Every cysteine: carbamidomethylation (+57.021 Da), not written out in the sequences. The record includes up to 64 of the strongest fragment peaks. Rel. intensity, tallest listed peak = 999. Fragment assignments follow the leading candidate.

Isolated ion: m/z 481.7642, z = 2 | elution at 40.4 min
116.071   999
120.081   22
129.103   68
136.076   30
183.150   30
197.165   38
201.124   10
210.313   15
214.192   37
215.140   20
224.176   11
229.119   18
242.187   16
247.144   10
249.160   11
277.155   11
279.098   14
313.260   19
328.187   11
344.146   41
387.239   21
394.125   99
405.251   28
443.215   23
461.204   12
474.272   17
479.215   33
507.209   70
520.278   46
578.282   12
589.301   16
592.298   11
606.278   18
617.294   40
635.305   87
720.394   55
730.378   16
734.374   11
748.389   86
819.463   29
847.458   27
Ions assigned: y(1)+ (116.071), y(2)+ (215.140), b(2)+ (242.187), b(3)+ (405.251), b(4)+ (520.278), b(5)+ (635.305), b(6)+ (748.389), b(7)+ (847.458), b(2)-H2O+ (224.176), b(3)-H2O+ (387.239), b(5)-H2O+ (617.294), b(6)-H2O+ (730.378), a(2)+ (214.192), a(6)+ (720.394), a(7)+ (819.463), int. DL-CO (201.124), int. DL (229.119), int. LY-CO (249.160), int. LY (277.155), int. YD (279.098), int. DLV (328.187), int. DDL (344.146), int. YDD (394.125), int. DDLV (443.215), int. LYDD (507.209), Imm-Y (136.076)
Match: KLYDDLVP
Confidence: 99%
Modified residues: none; Molecular formula: C45H71N9O14; Calculated monoisotopic mass: 961.5120 Da; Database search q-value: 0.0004; Neutral mass: 961.514 Da

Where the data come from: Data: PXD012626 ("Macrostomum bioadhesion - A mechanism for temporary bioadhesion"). The sample analysed here came from Macrostomum lignano. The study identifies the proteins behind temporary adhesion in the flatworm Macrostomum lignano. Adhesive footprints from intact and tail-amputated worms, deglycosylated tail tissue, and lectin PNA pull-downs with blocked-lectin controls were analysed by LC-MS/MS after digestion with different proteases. The sample: strain: DV1; material: tail tissue; extract: deglycosylated. Proteins were subjected to digestion with Lys-N. MS instrument: Q Exactive | fragmentation: HCD.